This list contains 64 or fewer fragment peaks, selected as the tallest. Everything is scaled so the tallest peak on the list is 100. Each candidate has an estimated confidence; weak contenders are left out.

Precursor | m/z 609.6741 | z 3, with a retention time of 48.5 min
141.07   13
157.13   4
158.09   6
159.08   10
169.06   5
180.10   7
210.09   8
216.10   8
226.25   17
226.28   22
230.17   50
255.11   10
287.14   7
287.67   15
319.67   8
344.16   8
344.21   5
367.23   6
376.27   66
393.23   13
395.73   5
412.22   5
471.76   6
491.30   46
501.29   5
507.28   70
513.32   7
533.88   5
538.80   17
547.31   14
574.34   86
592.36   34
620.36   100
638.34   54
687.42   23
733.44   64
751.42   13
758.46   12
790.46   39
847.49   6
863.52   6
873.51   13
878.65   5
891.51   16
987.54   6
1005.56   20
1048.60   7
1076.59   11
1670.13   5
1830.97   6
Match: [+229.1629]-YNILGTNAIM[+15.9949]DK[+229.1629]
Match confidence: firm
Precursor mass error: -0.5 ppm
Matched intensity: 82%
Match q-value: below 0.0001
Species: Homo sapiens
Measured neutral mass: 1826.000 Da
Peak assignments: b_3 = 620.36 | y_3-CH4SO = 574.34 | b_2 = 507.28 | y_1 = 376.27 | b_4 = 733.44 | y_3 = 638.34 | tag ion = 230.17 | y_2 = 491.30 | b_5 = 790.46 | a_3 = 592.36 | y_4-CH4SO = 687.42 | b_7 = 1005.56 | b_6 = 891.51 | y_3-CH4SO 2+ = 287.67 | int. GT-H2O = 141.07 | b_1 = 393.23 | y_4 = 751.42 | b_6-H2O = 873.51 | y_5-CH4SO = 758.46 | b_8 = 1076.59 | int. GT = 159.08 | int. TN = 216.10 | y_3 2+ = 319.67 | int. GTNA = 344.16 | a_8 = 1048.60 | int. TNA = 287.14 | b_7-H2O = 987.54 | a_6 = 863.52

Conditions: The sample was taken from Homo sapiens. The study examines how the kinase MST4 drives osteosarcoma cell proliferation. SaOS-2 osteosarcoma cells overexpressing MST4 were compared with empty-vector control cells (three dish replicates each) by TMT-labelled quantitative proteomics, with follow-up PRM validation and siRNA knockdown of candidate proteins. Digestion protease: trypsin. Acquisition: HCD on Orbitrap Fusion.